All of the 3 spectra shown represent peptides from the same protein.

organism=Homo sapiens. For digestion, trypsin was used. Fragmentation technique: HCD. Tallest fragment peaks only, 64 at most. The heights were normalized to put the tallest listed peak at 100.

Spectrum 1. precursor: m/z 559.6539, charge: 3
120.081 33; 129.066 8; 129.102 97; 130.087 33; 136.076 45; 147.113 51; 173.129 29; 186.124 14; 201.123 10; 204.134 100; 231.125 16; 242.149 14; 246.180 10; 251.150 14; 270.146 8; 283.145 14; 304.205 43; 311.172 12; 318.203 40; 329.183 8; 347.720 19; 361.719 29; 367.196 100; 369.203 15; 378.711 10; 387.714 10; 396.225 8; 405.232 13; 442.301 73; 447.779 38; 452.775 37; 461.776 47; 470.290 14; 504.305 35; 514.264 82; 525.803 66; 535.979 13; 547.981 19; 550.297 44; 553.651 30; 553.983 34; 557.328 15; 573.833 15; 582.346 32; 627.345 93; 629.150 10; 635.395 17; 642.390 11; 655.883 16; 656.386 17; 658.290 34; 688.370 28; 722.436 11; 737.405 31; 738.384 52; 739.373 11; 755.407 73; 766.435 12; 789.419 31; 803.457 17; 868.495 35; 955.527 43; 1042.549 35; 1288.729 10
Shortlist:
  AGKKHLSSLQLFYGK (very high, 99%)
Identified fragments:
120.081 33 = Imm-F; 129.066 8 = b(2)+; 129.102 97 = y(1)-H2O+; 130.087 33 = y(1)-NH3+; 136.076 45 = Imm-Y; 147.113 51 = y(1)+; 173.129 29 = int(LS-CO); 186.124 14 = y(2)-H2O+; 201.123 10 = int(LS); 204.134 100 = y(2)+; 231.125 16 = ?; 242.149 14 = int(LQ); 246.180 10 = ?; 251.150 14 = int(HL); 270.146 8 = ?; 283.145 14 = ?; 304.205 43 = ?; 311.172 12 = int(SLQ-H2O); 318.203 40 = b(6)++; 329.183 8 = int(SLQ); 347.720 19 = ?; 361.719 29 = b(7)++; 367.196 100 = y(3)+; 369.203 15 = ?; 378.711 10 = ?; 387.714 10 = ?; 396.225 8 = b(8)-H2O++; 405.232 13 = b(8)++; 442.301 73 = ?; 447.779 38 = ?; 452.775 37 = b(9)-H2O++; 461.776 47 = b(9)++; 470.290 14 = ?; 504.305 35 = b(5)-H2O+; 514.264 82 = y(4)+; 525.803 66 = b(10)++; 535.979 13 = ?; 547.981 19 = ?; 550.297 44 = ?; 553.651 30 = precursor-H2O+++; 553.983 34 = precursor-NH3+++; 557.328 15 = ?; 573.833 15 = b(11)-NH3++; 582.346 32 = b(11)++; 627.345 93 = y(5)+; 629.150 10 = ?; 635.395 17 = b(6)+; 642.390 11 = ?; 655.883 16 = b(12)++; 656.386 17 = b(12)++ isotope; 658.290 34 = ?; 688.370 28 = ?; 722.436 11 = b(7)+; 737.405 31 = b(13)++; 738.384 52 = y(6)-NH3+; 739.373 11 = ?; 755.407 73 = y(6)+; 766.435 12 = y(13)-NH3++; 789.419 31 = ?; 803.457 17 = y(14)++; 868.495 35 = y(7)+; 955.527 43 = y(8)+; 1042.549 35 = y(9)+; 1288.729 10 = ?

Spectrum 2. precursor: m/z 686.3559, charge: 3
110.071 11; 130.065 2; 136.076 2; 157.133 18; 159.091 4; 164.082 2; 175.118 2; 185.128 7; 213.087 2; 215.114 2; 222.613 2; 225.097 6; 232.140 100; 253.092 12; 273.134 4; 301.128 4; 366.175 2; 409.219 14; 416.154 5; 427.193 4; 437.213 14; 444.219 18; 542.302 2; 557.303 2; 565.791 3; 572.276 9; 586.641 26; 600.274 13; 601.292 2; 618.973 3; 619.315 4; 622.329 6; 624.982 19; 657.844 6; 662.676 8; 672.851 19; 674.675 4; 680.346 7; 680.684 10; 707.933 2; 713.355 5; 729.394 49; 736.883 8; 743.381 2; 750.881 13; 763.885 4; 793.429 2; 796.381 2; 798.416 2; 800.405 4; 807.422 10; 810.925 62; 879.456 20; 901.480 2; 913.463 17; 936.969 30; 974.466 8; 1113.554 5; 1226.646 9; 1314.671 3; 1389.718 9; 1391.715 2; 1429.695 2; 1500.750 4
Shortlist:
  ALDHYLTLRSSGWIPDGR (very high, 99%)
Identified fragments:
110.071 11 = Imm-H; 130.065 2 = ?; 136.076 2 = Imm-Y; 157.133 18 = a(2)+; 159.091 4 = Imm-W; 164.082 2 = ?; 175.118 2 = y(1)+; 185.128 7 = b(2)+; 213.087 2 = int(PD); 215.114 2 = y(2)-NH3+; 222.613 2 = y(4)++; 225.097 6 = int(DH-CO); 232.140 100 = y(2)+; 253.092 12 = int(DH); 273.134 4 = int(HY-CO); 301.128 4 = int(HY); 366.175 2 = int(LDH); 409.219 14 = a(4)+; 416.154 5 = int(DHY); 427.193 4 = y(4)-NH3+; 437.213 14 = b(4)+; 444.219 18 = y(4)+; 542.302 2 = b(9)++; 557.303 2 = y(5)+; 565.791 3 = y(10)++; 572.276 9 = ?; 586.641 26 = y(15)+++; 600.274 13 = b(5)+; 601.292 2 = ?; 618.973 3 = ?; 619.315 4 = ?; 622.329 6 = y(11)++; 624.982 19 = y(16)+++; 657.844 6 = b(12)++; 662.676 8 = y(17)+++; 672.851 19 = y(12)++; 674.675 4 = ?; 680.346 7 = precursor-H2O+++; 680.684 10 = precursor-NH3+++; 707.933 2 = ?; 713.355 5 = b(6)+; 729.394 49 = y(13)++; 736.883 8 = ?; 743.381 2 = y(6)+; 750.881 13 = b(13)++; 763.885 4 = ?; 793.429 2 = ?; 796.381 2 = ?; 798.416 2 = b(14)-H2O++; 800.405 4 = y(7)+; 807.422 10 = b(14)++; 810.925 62 = y(14)++; 879.456 20 = y(15)++; 901.480 2 = ?; 913.463 17 = b(16)++; 936.969 30 = y(16)++; 974.466 8 = y(9)+; 1113.554 5 = ?; 1226.646 9 = ?; 1314.671 3 = b(12)+; 1389.718 9 = ?; 1391.715 2 = ?; 1429.695 2 = ?; 1500.750 4 = b(13)+

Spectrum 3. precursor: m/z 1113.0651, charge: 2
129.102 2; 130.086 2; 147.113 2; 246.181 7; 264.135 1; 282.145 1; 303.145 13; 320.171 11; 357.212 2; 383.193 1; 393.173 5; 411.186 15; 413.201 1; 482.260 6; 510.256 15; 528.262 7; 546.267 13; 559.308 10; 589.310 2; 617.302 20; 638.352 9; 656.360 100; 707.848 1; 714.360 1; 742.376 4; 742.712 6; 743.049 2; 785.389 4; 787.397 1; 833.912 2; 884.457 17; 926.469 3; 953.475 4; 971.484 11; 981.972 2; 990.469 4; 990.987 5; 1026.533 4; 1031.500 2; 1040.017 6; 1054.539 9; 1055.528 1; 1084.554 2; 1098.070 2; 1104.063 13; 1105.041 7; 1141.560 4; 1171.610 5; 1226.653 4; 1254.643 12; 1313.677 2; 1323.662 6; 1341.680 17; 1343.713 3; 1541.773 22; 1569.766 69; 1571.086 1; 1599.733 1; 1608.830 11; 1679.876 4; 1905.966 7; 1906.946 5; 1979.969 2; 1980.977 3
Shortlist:
  YRPEAPGPSVSLSPMPPSEVK (very high, 99%)
Identified fragments:
129.102 2 = y(1)-H2O+; 130.086 2 = y(1)-NH3+; 147.113 2 = y(1)+; 246.181 7 = y(2)+; 264.135 1 = int(PPS-H2O); 282.145 1 = int(PPS); 303.145 13 = b(2)-NH3+; 320.171 11 = b(2)+; 357.212 2 = y(3)-H2O+; 383.193 1 = ?; 393.173 5 = ?; 411.186 15 = int(PPSE); 413.201 1 = int(PSEV); 482.260 6 = ?; 510.256 15 = int(PPSEV); 528.262 7 = b(4)-H2O+; 546.267 13 = b(4)+; 559.308 10 = y(5)+; 589.310 2 = a(5)+; 617.302 20 = b(5)+; 638.352 9 = y(6)-H2O+; 656.360 100 = y(6)+; 707.848 1 = ?; 714.360 1 = b(6)+; 742.376 4 = ?; 742.712 6 = ?; 743.049 2 = ?; 785.389 4 = b(15)++; 787.397 1 = y(7)+; 833.912 2 = b(16)++; 884.457 17 = y(8)+; 926.469 3 = ?; 953.475 4 = y(19)++; 971.484 11 = y(9)+; 981.972 2 = b(19)-NH3++; 990.469 4 = b(19)++; 990.987 5 = ?; 1026.533 4 = a(10)+; 1031.500 2 = b(20)-NH3++; 1040.017 6 = b(20)++; 1054.539 9 = b(10)+; 1055.528 1 = ?; 1084.554 2 = y(10)+; 1098.070 2 = ?; 1104.063 13 = precursor-H2O++; 1105.041 7 = ?; 1141.560 4 = b(11)+; 1171.610 5 = y(11)+; 1226.653 4 = a(12)+; 1254.643 12 = b(12)+; 1313.677 2 = a(13)+; 1323.662 6 = b(13)-H2O+; 1341.680 17 = b(13)+; 1343.713 3 = ?; 1541.773 22 = a(15)+; 1569.766 69 = b(15)+; 1571.086 1 = ?; 1599.733 1 = ?; 1608.830 11 = y(16)+; 1679.876 4 = y(17)+; 1905.966 7 = y(19)+; 1906.946 5 = ?; 1979.969 2 = b(19)+; 1980.977 3 = b(19)+ isotope

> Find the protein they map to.
Sodium channel modifier 1 (SCNM1, Q9BWG6).

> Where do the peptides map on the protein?
AGKKHLSSLQLFYGK (64-78), YRPEAPGPSVSLSPMPPSEVK (132-152), ALDHYLTLRSSGWIPDGR (189-206).

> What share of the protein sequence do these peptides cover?
They cover 54 of 230 residues (23%).